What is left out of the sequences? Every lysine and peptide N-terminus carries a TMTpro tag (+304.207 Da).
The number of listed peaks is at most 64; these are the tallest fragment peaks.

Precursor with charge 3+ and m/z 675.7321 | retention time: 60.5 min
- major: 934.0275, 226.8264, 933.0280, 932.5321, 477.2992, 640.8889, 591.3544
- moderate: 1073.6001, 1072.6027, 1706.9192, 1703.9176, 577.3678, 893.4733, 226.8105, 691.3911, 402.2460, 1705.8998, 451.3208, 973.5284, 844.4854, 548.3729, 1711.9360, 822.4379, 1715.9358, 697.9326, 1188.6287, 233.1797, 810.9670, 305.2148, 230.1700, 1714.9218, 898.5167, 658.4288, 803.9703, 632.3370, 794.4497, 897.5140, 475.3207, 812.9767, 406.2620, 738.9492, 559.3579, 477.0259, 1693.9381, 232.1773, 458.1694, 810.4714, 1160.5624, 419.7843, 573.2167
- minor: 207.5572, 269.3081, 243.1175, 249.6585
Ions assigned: y3 (402.2460), y5 (632.3370), y7 (844.4854), y8 (973.5284), y9 (1072.6027), y11^2+ (810.4714), b1 (406.2620), b2^2+ (419.7843), b3^2+ (477.2992), b5^2+ (591.3544), b6^2+ (640.8889), b8-H2O^2+ (738.9492), b9-NH3^2+ (803.9703), intact tag (305.2148), y11^2+ isotope (810.9670), y9 isotope (1073.6001)
First choice: TKDVEVLTEQVR
Estimated confidence: 0.99
Modified residues: only the fixed ones
Precursor error: -0.9 ppm
Matched intensity: 26%
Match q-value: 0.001
Protein: Flagellar biosynthesis protein FlhA (flhA, Q6MI51)
Protein positions: 567-578
Neutral mass: 2024.174 Da
Order not shown by the fragments: T8-E9, Q10-R12

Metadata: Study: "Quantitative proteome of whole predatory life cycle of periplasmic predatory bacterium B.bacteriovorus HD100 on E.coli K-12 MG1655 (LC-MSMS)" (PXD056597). The sample originates from Bdellovibrio bacteriovorus HD100. Proteins were digested with trypsin. The experiment used Orbitrap Fusion Lumos as its mass spectrometer.